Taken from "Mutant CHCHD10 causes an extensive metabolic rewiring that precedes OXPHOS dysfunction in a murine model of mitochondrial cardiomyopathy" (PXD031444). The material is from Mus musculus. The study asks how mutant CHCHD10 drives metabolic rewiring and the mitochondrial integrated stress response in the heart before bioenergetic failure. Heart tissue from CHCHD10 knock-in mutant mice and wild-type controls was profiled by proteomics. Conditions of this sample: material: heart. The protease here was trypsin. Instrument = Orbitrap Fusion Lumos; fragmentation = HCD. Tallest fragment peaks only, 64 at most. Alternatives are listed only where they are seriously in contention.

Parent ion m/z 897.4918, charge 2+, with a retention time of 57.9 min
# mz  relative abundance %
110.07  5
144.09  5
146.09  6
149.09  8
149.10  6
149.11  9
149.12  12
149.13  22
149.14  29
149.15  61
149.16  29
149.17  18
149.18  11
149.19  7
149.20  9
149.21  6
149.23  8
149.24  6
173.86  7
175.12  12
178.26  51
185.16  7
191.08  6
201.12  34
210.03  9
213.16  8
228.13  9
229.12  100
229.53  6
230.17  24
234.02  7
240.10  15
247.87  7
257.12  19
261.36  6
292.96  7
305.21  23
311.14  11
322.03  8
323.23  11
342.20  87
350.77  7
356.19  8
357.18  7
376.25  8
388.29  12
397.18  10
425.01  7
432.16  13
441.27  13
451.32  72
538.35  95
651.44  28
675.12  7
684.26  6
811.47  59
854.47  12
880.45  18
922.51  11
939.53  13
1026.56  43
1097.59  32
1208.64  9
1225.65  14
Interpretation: DLLVQQASQC(cam)LSK(tmtpro)
Assignment confidence: confident
Mods: carbamidomethylation on C10 and a TMTpro tag on K13 | Molecular formula: C70[13C]7H133N19[15N]2O25S | Calculated monoisotopic mass: 1792.9678 Da | Precursor mass error: +0.7 ppm | Bonds covered: 11 of 12 | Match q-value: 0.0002 | From protein: Heterogeneous nuclear ribonucleoprotein U-like protein 2 (Hnrnpul2, Q00PI9) | Position in protein: 507-519 | Measured neutral mass: 1792.969 Da
Peak identities: 185.16 (internal LV-CO), 201.12 (a2), 213.16 (internal LV), 228.13 (internal VQ), 229.12 (b2), 257.12 (internal QQ), 305.21 (intact tag), 342.20 (b3), 356.19 (internal VQQ), 441.27 (b4), 451.32 (y1), 538.35 (y2), 651.44 (y3), 811.47 (y4), 939.53 (y5), 1026.56 (y6), 1097.59 (y7), 1225.65 (y8)